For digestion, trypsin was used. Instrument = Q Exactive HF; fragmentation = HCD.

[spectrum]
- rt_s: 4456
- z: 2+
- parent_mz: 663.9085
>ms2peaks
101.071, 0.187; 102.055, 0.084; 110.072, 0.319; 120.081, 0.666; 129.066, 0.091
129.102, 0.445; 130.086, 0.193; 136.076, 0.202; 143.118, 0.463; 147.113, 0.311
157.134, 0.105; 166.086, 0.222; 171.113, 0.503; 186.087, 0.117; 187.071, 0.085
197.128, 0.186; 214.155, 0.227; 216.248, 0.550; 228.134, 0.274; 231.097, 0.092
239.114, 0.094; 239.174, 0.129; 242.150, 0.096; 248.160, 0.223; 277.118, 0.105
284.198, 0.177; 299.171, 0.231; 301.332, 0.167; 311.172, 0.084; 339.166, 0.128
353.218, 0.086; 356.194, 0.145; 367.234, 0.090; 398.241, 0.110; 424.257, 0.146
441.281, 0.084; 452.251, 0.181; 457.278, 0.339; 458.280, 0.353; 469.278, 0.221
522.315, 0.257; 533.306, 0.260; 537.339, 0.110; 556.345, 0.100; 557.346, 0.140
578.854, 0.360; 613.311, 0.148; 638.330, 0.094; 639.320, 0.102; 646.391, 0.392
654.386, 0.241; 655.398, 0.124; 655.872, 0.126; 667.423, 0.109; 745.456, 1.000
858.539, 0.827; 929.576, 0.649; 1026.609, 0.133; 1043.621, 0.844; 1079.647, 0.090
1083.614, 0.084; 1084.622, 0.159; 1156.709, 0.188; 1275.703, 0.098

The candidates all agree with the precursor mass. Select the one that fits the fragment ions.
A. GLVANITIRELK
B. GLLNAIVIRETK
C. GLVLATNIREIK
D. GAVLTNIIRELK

It's B: GLLNAIVIRETK. The number of matched b and y ions is 4 for A, 16 for B, 4 for C and 3 for D.

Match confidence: very high
Labelled peaks: imm E 102.055; y1-H2O 129.102; y1-NH3 130.086; a2 143.118; y1 147.113; b2 171.113; NA internal 186.087; LN internal 228.134; ET internal 231.097; y2 248.160; b3 284.198; LNA internal 299.171; b4 398.241; a5 441.281; b5-NH3 452.251; b5 469.278; y9++ 522.315; y4 533.306; y10++ 578.854; y5 646.391; prec-NH3++ 655.398; y6 745.456; y7 858.539; y8 929.576; y9-NH3 1026.609; y9 1043.621; b10 1079.647; y10 1156.709